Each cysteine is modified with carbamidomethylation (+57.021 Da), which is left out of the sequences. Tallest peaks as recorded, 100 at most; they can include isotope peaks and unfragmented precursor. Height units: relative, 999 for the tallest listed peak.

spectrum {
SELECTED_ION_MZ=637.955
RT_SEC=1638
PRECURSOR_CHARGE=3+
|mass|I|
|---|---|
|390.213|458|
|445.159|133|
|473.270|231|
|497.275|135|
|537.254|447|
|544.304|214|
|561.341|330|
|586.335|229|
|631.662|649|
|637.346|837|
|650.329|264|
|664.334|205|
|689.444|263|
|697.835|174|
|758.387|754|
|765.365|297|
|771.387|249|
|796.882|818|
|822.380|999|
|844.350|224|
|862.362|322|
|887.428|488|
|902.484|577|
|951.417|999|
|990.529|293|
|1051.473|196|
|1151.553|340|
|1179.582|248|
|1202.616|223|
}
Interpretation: DGM[+15.9949]PTKDTVEGDLM[+15.9949]SQR
Posterior probability: 99%
Molecular formula: C75H126N22O32S2 | Theoretical neutral mass: 1910.8350 Da | Intensity explained: 59% | Order taken from the database: D1-M3, P4-T5, K6-D7, S15-R17
Fragment ions: y3 (390.213) | y4 (537.254) | y5-CH4SO (586.335) | y5 (650.329) | y12++ (697.835) | y7-CH4SO (758.387) | y6 (765.365) | y14++ (796.882) | y7 (822.380) | b8-H2O (844.350) | b8 (862.362) | y8-CH4SO (887.428) | y8 (951.417) | y10 (1151.553)

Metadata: Sample source (organism): Arabidopsis thaliana. Sample details: strain: Col-0; time: 2.5 weeks growth; medium: soil, 16 hour photoperiod. Cleavage enzyme: trypsin. Data acquired on Q Exactive.